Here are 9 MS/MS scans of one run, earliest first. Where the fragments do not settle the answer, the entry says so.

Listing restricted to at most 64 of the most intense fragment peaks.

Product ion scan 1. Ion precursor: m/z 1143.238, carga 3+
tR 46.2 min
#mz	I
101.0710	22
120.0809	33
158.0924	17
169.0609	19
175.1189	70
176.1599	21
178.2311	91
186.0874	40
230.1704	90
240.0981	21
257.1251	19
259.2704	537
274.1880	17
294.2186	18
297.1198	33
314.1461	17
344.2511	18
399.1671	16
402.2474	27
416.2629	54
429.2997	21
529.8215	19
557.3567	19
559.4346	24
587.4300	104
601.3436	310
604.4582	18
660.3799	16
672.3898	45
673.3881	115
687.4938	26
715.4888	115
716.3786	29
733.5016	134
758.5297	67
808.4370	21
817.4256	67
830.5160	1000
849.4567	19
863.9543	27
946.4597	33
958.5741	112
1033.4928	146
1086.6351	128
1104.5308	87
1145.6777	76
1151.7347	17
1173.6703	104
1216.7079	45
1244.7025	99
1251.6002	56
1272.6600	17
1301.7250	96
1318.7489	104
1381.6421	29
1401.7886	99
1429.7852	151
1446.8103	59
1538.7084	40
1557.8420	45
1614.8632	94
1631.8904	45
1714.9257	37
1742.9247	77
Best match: [TMT6plex]-K[TMT6plex]QN[Deamidated]QQSAGQQGQFGTEFASETDAQQVR
Conf.: 95%
Close rivals: none found
Elemental formula: C138[13C]8H229N41[15N]2O52
Theoretical neutral mass: 3426.6806 Da
Protein: Small, acid-soluble spore protein gamma-type (sspE, P07784)
Residues the ladder does not order: G14-E16, T21-D22, A23-Q24
Peak annotations:
- 830.5160: b3+
- 601.3436: y5+
- 1429.7852: b9+
- 1033.4928: y9+
- 1086.6351: b5+
- 715.4888: b2+
- 958.5741: b4+
- 1173.6703: b6+
- 587.4300: b1+
- 1401.7886: a9+
- 1244.7025: b7+
- 1301.7250: b8+
- 1614.8632: b11+
- 230.1704: whole tag
- 1104.5308: y10+
- 1742.9247: b12+
- 1145.6777: a6+
- 175.1189: y1+
- 817.4256: y7+
- 1251.6002: y11+
- 1216.7079: a7+
- 1557.8420: b10+
- 186.0874: internal GQ
- 1538.7084: y14+
- 1714.9257: a12+
- 946.4597: y8+
- 120.0809: imm(F)
- 402.2474: y3+
- 687.4938: a2+
- 559.4346: a1+
- 101.0710: imm(Q)
- 257.1251: internal QQ
- 294.2186: b1++
- 314.1461: internal GQQ
- 158.0924: y1-NH3+
- 274.1880: y2+

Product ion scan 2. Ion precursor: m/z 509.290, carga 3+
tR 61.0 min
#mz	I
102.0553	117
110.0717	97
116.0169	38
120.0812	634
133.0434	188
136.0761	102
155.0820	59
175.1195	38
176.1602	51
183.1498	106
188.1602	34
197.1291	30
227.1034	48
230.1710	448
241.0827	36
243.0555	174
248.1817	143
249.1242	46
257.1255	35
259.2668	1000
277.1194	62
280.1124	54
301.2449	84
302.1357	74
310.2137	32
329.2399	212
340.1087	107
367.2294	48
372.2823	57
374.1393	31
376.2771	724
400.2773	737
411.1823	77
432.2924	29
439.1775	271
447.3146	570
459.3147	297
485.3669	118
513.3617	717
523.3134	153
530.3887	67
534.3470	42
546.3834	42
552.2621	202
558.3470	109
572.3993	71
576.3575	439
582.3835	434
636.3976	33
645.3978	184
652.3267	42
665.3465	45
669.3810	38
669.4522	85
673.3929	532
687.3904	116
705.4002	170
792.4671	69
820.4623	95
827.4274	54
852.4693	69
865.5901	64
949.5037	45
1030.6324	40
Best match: [TMT6plex]-VAIC[Carbamidomethyl]FEEAK[TMT6plex] picked at isotope +1
Conf.: 99%
Close rivals: none found
Elemental formula: C63[13C]8H115N13[15N]2O19S
Theoretical neutral mass: 1523.8423 Da
Protein: UDP-N-acetylglucosamine--N-acetylmuramyl-(pentapeptide) pyrophosphoryl-undecaprenol N-acetylglucosamine transferase (murG, P37585)
Residues the ladder does not order: none
Peak annotations:
- 400.2773: b2+
- 376.2771: y1+
- 513.3617: b3+
- 120.0812: imm(F)
- 447.3146: y2+
- 673.3929: b4+
- 230.1710: whole tag
- 576.3575: y3+
- 329.2399: b1+
- 133.0434: imm(C(cam))
- 645.3978: a4+
- 705.4002: y4+
- 485.3669: a3+
- 102.0553: imm(E)
- 687.3904: y4-H2O+
- 558.3470: y3-H2O+
- 820.4623: b5+
- 301.2449: a1+
- 852.4693: y5+
- 792.4671: a5+
- 277.1194: internal FE
- 372.2823: a2+
- 249.1242: internal FE-CO
- 949.5037: b6+

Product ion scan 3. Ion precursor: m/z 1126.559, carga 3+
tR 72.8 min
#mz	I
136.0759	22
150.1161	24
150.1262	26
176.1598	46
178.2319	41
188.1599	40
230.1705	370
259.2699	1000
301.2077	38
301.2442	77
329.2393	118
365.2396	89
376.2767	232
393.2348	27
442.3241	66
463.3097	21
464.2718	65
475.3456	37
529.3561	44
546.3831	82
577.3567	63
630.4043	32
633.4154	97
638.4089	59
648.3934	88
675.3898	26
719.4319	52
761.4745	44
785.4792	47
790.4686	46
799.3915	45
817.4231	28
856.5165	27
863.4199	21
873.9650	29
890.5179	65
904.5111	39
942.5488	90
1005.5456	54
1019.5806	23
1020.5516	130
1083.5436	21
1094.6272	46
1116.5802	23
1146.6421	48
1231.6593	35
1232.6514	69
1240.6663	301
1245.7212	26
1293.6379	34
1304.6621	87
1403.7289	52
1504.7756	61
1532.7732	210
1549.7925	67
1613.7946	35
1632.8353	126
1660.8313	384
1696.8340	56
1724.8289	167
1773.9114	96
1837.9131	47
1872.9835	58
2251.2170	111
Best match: [TMT6plex]-YM[Oxidation]EK[TMT6plex]YDYEQLVFC[Carbamidomethyl]QDEQSGLK[TMT6plex] picked at isotope +1
Conf.: 98%
Close rivals: none found
Elemental formula: C142[13C]12H233N30[15N]3O47S2
Theoretical neutral mass: 3375.6612 Da
Protein: Leucine dehydrogenase (yqiT, P54531)
Residues the ladder does not order: M2-D6, Y7-Q9, V11-F12, C13-Q14, G19-L20
Peak annotations:
- 1660.8313: b9-CH4SO+
- 230.1705: whole tag
- 1240.6663: b6-CH4SO+
- 376.2767: y1+
- 1532.7732: b8-CH4SO+
- 1724.8289: b9+
- 633.4154: y4+
- 1773.9114: b10-CH4SO+
- 365.2396: a1+
- 1304.6621: b6+
- 546.3831: y3+
- 890.5179: y6+
- 1872.9835: b11-CH4SO+
- 1696.8340: a9+
- 1005.5456: y7+
- 1403.7289: b7-CH4SO+
- 1837.9131: b10+
- 529.3561: y3-NH3+
- 761.4745: y5+
- 1293.6379: y9+
- 393.2348: b1+
- 1116.5802: y8-NH3+
- 136.0759: imm(Y)

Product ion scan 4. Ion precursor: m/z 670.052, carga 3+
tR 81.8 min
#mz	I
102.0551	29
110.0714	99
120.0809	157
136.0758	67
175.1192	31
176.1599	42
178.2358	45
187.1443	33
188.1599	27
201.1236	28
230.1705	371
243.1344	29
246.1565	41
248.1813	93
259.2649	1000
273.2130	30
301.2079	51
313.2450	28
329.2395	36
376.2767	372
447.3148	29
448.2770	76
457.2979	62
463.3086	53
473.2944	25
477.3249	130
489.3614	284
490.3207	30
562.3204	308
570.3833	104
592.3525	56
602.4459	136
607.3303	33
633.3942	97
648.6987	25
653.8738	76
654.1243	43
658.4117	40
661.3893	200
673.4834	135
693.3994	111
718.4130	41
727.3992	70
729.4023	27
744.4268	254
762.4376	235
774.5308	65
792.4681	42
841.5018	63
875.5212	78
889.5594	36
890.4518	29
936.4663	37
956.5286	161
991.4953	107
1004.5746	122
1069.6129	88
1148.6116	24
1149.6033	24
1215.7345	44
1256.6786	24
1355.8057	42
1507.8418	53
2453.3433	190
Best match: [TMT6plex]-AFNVTLEN[Deamidated]N[Deamidated]TALLK[TMT6plex]
Conf.: 65%
Close rivals: [TMT6plex]-AFNVTLENN[Deamidated]TALLK[TMT6plex] picked at isotope +1 (30%)
A deamidated peptide is hard to tell from a heavier isotope of the unmodified one.
Protein: Manganese-dependent inorganic pyrophosphatase (ppaC, P37487)
Peak annotations for the leading candidate:
- 376.2767: y1+
- 230.1705: whole tag
- 562.3204: b3+
- 489.3614: y2+
- 744.4268: b5-H2O+
- 762.4376: b5+
- 661.3893: b4+
- 120.0809: imm(F)
- 602.4459: y3+
- 673.4834: y4+
- 1004.5746: parent++
- 633.3942: a4+
- 875.5212: b6+
- 448.2770: b2+
- 774.5308: y5+
- 301.2079: b1+
- 889.5594: y6+
- 273.2130: a1+
- 102.0551: imm(E)

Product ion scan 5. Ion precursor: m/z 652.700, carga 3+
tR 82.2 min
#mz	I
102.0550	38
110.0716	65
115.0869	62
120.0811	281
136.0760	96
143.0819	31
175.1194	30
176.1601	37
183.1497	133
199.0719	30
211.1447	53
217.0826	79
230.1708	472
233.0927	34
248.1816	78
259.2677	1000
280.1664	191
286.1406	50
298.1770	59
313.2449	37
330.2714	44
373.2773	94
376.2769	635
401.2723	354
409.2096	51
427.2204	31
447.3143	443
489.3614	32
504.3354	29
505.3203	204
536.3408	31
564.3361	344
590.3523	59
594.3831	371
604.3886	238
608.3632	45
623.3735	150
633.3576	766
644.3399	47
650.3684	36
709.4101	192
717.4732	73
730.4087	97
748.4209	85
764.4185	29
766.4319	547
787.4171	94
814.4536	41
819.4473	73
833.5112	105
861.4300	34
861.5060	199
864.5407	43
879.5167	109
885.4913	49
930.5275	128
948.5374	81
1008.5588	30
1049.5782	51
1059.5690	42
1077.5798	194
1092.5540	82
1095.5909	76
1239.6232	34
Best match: [TMT6plex]-DIDALGAFAANYGAK[TMT6plex] picked at isotope +1
Conf.: 55%
Close rivals: none found
Peak annotations:
- 376.2769: y1+
- 230.1708: whole tag
- 447.3143: y2+
- 120.0811: imm(F)
- 136.0760: imm(Y)
- 885.4913: b7+
- 814.4536: b6+
- 650.3684: y4-NH3+
- 504.3354: y3+
- 764.4185: y5-NH3+

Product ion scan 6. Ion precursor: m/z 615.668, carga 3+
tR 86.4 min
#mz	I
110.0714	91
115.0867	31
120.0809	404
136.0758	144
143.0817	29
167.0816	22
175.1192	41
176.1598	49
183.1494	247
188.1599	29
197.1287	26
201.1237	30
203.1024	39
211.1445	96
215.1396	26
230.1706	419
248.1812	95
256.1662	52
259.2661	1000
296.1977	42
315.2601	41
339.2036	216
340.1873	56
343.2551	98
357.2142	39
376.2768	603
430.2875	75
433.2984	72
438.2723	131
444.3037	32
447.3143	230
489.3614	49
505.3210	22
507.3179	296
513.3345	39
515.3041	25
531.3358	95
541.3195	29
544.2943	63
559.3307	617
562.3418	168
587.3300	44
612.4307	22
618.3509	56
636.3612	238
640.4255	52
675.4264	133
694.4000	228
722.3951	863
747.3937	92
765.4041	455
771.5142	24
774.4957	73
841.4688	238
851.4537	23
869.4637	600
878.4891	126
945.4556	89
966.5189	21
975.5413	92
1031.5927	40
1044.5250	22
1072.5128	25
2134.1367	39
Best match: [TMT6plex]-LSEYFPIEEMK[TMT6plex] picked at isotope +1
Conf.: 99%
Close rivals: none found
Elemental formula: C80[13C]8H136N14[15N]2O24S
Theoretical neutral mass: 1842.9843 Da
Protein: Putative acetyltransferase YjbC (yjbC, O31601)
Residues the ladder does not order: none
Peak annotations:
- 722.3951: b4+
- 559.3307: b3+
- 376.2768: y1+
- 869.4637: b5+
- 765.4041: y4+
- 230.1706: whole tag
- 120.0809: imm(F)
- 507.3179: y2+
- 183.1494: internal PI-CO
- 636.3612: y3+
- 841.4688: a5+
- 694.4000: a4+
- 136.0758: imm(Y)
- 878.4891: y5+
- 343.2551: b1+
- 211.1445: internal PI
- 531.3358: a3+
- 975.5413: y6+
- 747.3937: y4-H2O+
- 430.2875: b2+
- 340.1873: internal PIE
- 618.3509: y3-H2O+
- 315.2601: a1+
- 541.3195: b3-H2O+
- 851.4537: b5-H2O+
- 966.5189: b6+

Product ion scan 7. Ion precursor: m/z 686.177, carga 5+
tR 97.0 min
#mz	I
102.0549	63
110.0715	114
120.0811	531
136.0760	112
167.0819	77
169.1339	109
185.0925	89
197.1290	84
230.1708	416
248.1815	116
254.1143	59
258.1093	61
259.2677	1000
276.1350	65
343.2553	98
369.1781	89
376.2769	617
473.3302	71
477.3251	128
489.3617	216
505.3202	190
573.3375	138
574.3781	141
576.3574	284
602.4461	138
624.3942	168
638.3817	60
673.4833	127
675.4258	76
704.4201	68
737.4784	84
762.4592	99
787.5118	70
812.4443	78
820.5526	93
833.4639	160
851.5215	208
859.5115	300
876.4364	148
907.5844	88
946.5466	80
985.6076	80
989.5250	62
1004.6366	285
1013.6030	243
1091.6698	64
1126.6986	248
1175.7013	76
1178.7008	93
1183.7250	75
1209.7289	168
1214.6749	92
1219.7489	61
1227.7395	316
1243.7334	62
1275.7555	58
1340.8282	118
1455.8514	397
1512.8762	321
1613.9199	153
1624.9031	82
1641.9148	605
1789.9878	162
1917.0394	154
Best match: [TMT6plex]-EK[TMT6plex]APELTLDGEFQFDAAFVPSVAEK[TMT6plex] picked at isotope +1
Conf.: 99%
Close rivals: none found
Elemental formula: C149[13C]12H248N31[15N]3O47
Theoretical neutral mass: 3424.8375 Da
Protein: Phosphate acetyltransferase (pta, P39646)
Residues the ladder does not order: E1-A3, P4-E5, F12-Q13, F14-V19
Peak annotations:
- 376.2769: y1+
- 1641.9148: b11+
- 120.0811: imm(F)
- 230.1708: whole tag
- 1455.8514: b9+
- 1512.8762: b10+
- 1227.7395: b7+
- 859.5115: y6+
- 576.3574: y3+
- 1126.6986: b6+
- 1013.6030: b5+
- 505.3202: y2+
- 1209.7289: b7-H2O+
- 1917.0394: b13+
- 1613.9199: a11+
- 1340.8282: b8+
- 169.1339: internal VP-CO
- 762.4592: y5+
- 185.0925: internal PS
- 197.1290: internal VP
- 1624.9031: b11-NH3+
- 985.6076: a5+
- 167.0819: internal PS-H2O
- 675.4258: y4+
- 787.5118: b3+
- 276.1350: internal FQ
- 102.0549: imm(E)
- 258.1093: internal DAA

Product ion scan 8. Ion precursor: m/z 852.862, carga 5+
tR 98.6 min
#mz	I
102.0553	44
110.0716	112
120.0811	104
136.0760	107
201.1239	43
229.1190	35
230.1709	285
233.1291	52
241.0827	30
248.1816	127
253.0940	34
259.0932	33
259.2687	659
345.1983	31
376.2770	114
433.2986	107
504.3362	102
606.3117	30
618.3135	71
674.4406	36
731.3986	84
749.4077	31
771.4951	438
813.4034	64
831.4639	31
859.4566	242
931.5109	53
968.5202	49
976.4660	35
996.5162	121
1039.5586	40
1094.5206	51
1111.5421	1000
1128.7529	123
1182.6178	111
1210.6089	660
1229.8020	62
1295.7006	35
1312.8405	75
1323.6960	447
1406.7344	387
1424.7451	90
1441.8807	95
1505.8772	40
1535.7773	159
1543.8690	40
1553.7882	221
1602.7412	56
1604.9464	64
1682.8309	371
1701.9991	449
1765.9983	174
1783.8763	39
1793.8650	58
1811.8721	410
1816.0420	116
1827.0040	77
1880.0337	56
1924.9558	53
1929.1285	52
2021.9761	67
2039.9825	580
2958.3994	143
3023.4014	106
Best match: [TMT6plex]-DLC[Carbamidomethyl]LQHDVLTEEELDIILNPYEM[Oxidation]TK[TMT6plex]PGIAGK[TMT6plex] picked at isotope +2
Conf.: 98%
Close rivals: none found
Elemental formula: C180[13C]12H312N41[15N]3O59S2
Theoretical neutral mass: 4257.2521 Da
Protein: Aspartate ammonia-lyase (ansB, P26899)
Residues the ladder does not order: L2-C3, P20-Y21, E22-M23, G27-I28
Peak annotations:
- 1111.5421: b7+
- 1210.6089: b8+
- 2039.9825: b15+
- 1701.9991: y12-CH4SO+
- 1323.6960: b9+
- 771.4951: y6+
- 1811.8721: b13+
- 1406.7344: b10-H2O+
- 1682.8309: b12+
- 230.1709: whole tag
- 859.4566: b5+
- 1553.7882: b11+
- 1765.9983: y12+
- 1535.7773: b11-H2O+
- 1128.7529: y7+
- 996.5162: b6+
- 1816.0420: y13-CH4SO+
- 376.2770: y1+
- 110.0716: imm(H)
- 1182.6178: a8+
- 136.0760: imm(Y)
- 433.2986: y2+
- 504.3362: y3+
- 1441.8807: y10-CH4SO+
- 1424.7451: b10+
- 731.3986: b4+
- 1312.8405: y9-CH4SO+
- 618.3135: b3+
- 2021.9761: b15-H2O+
- 1604.9464: y11-CH4SO+
- 1229.8020: y8+
- 1793.8650: b13-H2O+
- 1880.0337: y13+
- 1924.9558: b14+
- 931.5109: y13-H2O++
- 1929.1285: y14-CH4SO+
- 1094.5206: b7-NH3+
- 968.5202: a6+
- 102.0553: imm(E)
- 201.1239: internal LD-CO
- 1505.8772: y10+
- 1783.8763: a13+
- 674.4406: y5+
- 1295.7006: a9+
- 229.1190: internal LD
- 253.0940: internal HD
- 259.0932: internal EE
- 831.4639: a5+
- 345.1983: b1+
- 241.0827: internal EE-H2O

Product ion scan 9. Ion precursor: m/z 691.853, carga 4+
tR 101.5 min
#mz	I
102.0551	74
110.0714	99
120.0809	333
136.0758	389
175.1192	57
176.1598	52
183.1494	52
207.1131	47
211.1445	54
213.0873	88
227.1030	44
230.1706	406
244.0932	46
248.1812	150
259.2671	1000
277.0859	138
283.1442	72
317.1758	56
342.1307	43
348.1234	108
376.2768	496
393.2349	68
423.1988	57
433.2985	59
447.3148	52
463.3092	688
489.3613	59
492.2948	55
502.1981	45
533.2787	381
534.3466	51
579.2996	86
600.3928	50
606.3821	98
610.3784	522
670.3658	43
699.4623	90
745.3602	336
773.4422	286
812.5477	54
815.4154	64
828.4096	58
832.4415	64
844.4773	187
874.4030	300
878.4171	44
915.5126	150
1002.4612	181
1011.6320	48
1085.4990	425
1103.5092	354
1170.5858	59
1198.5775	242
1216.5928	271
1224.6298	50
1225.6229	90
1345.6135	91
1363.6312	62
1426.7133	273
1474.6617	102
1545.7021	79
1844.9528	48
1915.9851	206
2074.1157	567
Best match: [TMT6plex]-SSEPDEQTIM[Oxidation]EAATIAAYFSK[TMT6plex] picked at isotope +1
Conf.: 99%
Close rivals: none found
Elemental formula: C115[13C]8H193N25[15N]2O42S
Theoretical neutral mass: 2762.3726 Da
Protein: Rqc2 homolog RqcH (rqcH, O34693)
Residues the ladder does not order: S1-E3, P4-D5, E11-I15
Peak annotations:
- 463.3092: y2+
- 610.3784: y3+
- 376.2768: y1+
- 1085.4990: b8-H2O+
- 230.1706: whole tag
- 136.0758: imm(Y)
- 533.2787: b3+
- 1103.5092: b8+
- 745.3602: b5+
- 120.0809: imm(F)
- 874.4030: b6+
- 773.4422: y4+
- 1216.5928: b9+
- 1198.5775: b9-H2O+
- 844.4773: y5+
- 1002.4612: b7+
- 915.5126: y6+
- 277.0859: internal M[Oxidation]E
- 348.1234: internal M[Oxidation]EA
- 1474.6617: b11-H2O+
- 1345.6135: b10-H2O+
- 213.0873: internal PD
- 1545.7021: b12-H2O+
- 102.0551: imm(E)
- 1363.6312: b10+
- 227.1030: internal EP
- 342.1307: internal EPD

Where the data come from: Derived from Bacillus subtilis PY79. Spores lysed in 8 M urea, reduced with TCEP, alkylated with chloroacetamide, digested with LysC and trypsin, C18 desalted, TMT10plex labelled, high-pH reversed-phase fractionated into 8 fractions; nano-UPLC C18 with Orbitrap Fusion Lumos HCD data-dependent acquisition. Experimental condition: strain: PY79; material: mature spores; extract: high pH reversed-phase peptide fraction; fraction: 4. Protease used: trypsin.